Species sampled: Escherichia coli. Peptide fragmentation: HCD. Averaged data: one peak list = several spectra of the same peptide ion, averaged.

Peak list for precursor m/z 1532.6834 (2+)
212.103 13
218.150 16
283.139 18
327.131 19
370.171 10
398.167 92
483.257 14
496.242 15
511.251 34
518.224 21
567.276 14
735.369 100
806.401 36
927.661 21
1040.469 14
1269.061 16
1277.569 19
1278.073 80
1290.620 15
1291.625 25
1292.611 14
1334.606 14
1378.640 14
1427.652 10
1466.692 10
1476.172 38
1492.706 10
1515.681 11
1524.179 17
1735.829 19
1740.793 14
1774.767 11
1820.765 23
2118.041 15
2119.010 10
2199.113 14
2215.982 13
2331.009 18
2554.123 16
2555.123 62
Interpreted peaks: 218.15 = y_2 +AK | 496.24 = y_4 +YD | 567.28 = y_5 +A | 735.37 = y_7 +PA | 806.40 = y_8 +A | 1290.62 = y_12 | 1740.79 = y_16 | 2554.12 = y_23 | 1277.57 = y_23++ | 327.13 = b_3 +DPN | 398.17 = b_4 +A | 511.25 = b_5 +I | 1774.77 = b_16 | 1269.06 = y_23-NH3++ | 370.17 = a_4 | 483.26 = a_5 | 1524.18 = p-NH3++ | 212.10 = int(PN) | 283.14 = int(PNA) | 518.22 = int(PAAYD)
Possible sequences:
#1 DPNAIPSDEHTFTFN[Deamidated]SPNSWAPAAYDAK [75%]
#2 DPNAIPSDEHTFTFNSPN[Deamidated]SWAPAAYDAK [15%]
The peaks do not settle the modification site.
Taxon: Escherichia coli